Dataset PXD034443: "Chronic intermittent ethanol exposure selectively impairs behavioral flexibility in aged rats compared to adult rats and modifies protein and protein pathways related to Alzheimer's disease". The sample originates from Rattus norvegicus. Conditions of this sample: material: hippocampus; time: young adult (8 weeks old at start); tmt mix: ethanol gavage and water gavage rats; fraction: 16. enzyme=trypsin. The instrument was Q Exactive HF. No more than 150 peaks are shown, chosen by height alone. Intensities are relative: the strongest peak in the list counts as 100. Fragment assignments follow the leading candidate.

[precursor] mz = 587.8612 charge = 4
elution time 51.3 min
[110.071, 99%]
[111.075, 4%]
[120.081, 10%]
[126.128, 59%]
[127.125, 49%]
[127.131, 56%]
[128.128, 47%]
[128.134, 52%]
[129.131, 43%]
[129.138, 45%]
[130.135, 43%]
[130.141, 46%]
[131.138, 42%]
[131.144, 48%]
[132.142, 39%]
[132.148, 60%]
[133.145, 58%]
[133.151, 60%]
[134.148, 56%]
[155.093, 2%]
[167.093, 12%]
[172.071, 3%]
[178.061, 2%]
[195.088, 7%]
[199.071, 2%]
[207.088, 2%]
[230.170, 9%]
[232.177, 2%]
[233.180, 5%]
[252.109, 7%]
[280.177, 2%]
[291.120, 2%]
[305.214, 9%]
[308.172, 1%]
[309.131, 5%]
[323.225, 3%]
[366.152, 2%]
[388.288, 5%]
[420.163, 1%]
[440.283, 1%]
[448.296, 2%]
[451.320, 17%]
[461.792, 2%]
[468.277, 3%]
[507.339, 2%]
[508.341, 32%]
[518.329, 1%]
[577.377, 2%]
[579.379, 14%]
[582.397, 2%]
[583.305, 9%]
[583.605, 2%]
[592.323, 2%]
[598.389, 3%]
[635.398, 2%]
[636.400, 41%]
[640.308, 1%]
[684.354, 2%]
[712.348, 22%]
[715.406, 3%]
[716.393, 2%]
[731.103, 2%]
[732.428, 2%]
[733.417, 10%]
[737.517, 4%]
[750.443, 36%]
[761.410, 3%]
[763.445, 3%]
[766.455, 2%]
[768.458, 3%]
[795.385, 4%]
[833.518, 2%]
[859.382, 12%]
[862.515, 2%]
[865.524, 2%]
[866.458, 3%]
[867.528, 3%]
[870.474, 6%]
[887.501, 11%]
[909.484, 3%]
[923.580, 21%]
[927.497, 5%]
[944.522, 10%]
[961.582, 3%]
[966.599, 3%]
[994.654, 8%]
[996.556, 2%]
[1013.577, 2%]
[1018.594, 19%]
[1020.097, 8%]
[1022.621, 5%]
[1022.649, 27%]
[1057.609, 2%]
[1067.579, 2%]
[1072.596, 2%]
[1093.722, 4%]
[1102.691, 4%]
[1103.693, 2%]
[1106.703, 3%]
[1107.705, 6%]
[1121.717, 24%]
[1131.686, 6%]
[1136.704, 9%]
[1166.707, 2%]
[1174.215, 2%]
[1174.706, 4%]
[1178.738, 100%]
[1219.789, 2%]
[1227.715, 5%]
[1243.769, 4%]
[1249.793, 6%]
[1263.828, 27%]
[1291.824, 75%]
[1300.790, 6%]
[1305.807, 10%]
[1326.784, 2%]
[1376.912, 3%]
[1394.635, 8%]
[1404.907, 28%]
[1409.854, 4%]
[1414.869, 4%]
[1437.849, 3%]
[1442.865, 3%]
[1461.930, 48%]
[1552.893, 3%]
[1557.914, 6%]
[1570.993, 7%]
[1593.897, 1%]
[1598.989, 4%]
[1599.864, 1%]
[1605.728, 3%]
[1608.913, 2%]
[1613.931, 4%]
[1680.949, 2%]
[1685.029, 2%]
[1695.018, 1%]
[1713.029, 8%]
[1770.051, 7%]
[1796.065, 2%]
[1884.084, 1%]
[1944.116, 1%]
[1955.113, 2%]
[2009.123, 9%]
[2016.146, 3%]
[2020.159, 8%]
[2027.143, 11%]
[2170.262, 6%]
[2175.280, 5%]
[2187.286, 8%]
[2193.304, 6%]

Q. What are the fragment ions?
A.
imm. H 110.071
imm. H M+1 111.075
tag reporter 126.128
tag reporter 127.125
tag reporter 127.131
tag reporter 128.128
tag reporter 128.134
tag reporter 129.131
tag reporter 129.138
tag reporter 130.135
tag reporter 130.141
tag reporter 131.138
tag reporter 131.144
tag reporter 132.142
tag reporter 132.148
tag reporter 133.145
tag reporter 133.151
tag reporter 134.148
int. GH-CO 167.093
int. NG 172.071
int. GH 195.088
int. HN 252.109
cleaved tag 305.214
int. LGH 308.172
int. GHN 309.131
int. GHNG 366.152
y1 451.320
y2 508.341
y3 579.379
precursor-NH3(4+) 583.605
y4 636.400
y5-NH3 733.417
b1 737.517
y5 750.443
y6-NH3 870.474
y6 887.501
b3 923.580
y7-NH3 927.497
y7 944.522
a4 994.654
b4 1022.649
y8 1057.609
a5 1093.722
b5 1121.717
b6 1178.738
y10 1227.715
a7 1263.828
b7 1291.824
y11 1326.784
a8 1376.912
b8 1404.907
b9 1461.930
a10 1570.993
y14-H2O 1593.897
b10 1598.989
a11 1685.029
b11-H2O 1695.018
b11 1713.029
b12 1770.051

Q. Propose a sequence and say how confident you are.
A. [TMTpro]-K[TMTpro]GEVVGLLGHNGAGK[TMTpro]
Est. probability: 99%

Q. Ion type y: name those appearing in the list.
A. y1, y2, y3, y4, y5, y6, y7, y8, y10 and y11.

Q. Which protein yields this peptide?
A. ATP-binding cassette, subfamily A (ABC1), member 8a (Abca8a, D3ZCF8), residues 1318 to 1332; number of other genes with the same peptide: 1.